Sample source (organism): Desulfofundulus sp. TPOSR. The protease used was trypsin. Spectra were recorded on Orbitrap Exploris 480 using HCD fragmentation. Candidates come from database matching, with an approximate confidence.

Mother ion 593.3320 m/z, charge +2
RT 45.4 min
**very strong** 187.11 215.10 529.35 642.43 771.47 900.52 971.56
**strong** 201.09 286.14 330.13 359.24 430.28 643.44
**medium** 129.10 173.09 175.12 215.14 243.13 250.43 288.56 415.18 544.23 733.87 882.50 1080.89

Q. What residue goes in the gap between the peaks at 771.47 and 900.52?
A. Between the peaks lies a gap of 129.05, matching glutamate (E), for which the residue mass is 129.04.

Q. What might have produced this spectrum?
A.
- DVAEEIVAALR: firm

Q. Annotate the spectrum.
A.
175.12: y1
359.24: y3
430.28: y4
529.35: y5
642.43: y6
771.47: y7
900.52: y8
971.56: y9
215.10: b2
286.14: b3
415.18: b4
544.23: b5
882.50: y8-H2O
187.11: a2
173.09: internal AE-CO
201.09: internal AE
215.14: internal EI-CO
243.13: internal EI
330.13: internal AEE